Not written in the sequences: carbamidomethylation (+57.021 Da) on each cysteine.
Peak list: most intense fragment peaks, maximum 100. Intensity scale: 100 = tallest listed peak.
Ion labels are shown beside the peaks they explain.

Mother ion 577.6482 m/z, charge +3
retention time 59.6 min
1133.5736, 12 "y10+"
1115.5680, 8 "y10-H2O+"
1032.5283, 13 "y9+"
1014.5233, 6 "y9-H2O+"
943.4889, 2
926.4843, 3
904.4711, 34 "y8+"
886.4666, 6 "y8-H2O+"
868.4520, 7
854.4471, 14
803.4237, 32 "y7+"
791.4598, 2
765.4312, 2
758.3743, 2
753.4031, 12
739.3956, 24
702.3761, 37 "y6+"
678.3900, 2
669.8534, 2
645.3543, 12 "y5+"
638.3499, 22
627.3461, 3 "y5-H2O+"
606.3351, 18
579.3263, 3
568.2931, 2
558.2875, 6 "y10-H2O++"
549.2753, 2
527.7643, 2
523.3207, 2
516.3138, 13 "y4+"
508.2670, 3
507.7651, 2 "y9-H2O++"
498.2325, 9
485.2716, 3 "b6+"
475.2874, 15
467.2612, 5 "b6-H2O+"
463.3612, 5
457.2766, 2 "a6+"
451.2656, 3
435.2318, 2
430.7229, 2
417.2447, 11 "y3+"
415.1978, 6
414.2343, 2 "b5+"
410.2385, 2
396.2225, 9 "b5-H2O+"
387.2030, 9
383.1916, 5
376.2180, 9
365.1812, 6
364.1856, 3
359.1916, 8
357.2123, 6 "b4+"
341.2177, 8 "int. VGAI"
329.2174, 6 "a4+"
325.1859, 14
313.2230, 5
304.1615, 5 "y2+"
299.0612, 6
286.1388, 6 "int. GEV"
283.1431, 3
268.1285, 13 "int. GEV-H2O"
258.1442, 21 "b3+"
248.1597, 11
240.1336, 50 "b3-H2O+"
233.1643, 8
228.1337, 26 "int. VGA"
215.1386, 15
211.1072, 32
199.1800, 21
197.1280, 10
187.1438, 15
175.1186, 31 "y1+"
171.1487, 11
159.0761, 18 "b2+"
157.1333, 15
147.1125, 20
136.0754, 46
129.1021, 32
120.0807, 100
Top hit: ASVVGAITQTTGEVLER [0.99]
PTMs: none | Share of listed intensity explained: 41% | Bond coverage: 15 of 16 | Residues whose order the peaks leave open: A1-S2

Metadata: The peptides come from proteins digested with trypsin. Recorded on Q Exactive HF.